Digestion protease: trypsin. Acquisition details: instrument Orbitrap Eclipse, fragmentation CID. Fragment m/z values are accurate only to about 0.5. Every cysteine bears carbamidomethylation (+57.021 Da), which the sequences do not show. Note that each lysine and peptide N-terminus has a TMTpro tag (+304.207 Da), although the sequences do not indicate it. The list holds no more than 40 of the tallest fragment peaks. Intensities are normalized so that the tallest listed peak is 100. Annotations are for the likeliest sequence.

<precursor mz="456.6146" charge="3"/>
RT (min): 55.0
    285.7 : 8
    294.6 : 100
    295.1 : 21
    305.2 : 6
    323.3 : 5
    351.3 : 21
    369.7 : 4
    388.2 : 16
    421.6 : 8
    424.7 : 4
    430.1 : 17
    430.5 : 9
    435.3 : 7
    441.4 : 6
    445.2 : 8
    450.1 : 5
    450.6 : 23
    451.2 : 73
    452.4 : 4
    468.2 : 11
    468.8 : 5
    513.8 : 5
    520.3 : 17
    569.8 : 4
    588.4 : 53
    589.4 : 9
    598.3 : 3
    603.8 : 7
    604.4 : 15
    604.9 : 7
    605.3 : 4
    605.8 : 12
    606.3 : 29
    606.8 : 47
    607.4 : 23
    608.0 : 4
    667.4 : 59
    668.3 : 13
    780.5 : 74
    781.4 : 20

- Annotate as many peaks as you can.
  * 451.2 = y1
* 588.4 = y2
* 294.6 = y2^2
* 351.3 = y3^2
* 424.7 = y4^2
* 520.3 = b3
* 667.4 = b4
* 780.5 = b5
* 452.4 = y1+i
* 589.4 = y2+i
* 668.3 = b4+i
* 781.4 = b5+i

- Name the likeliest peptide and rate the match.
  SGAFLHK (confident)

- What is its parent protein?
  Mannose-1-phosphate guanylyltransferase / Phosphomannomutase (KY5_1117c, A0A291Q3S1), residues 296 to 302.

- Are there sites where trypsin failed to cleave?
  Zero.

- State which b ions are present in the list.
  b3, b4 and b5.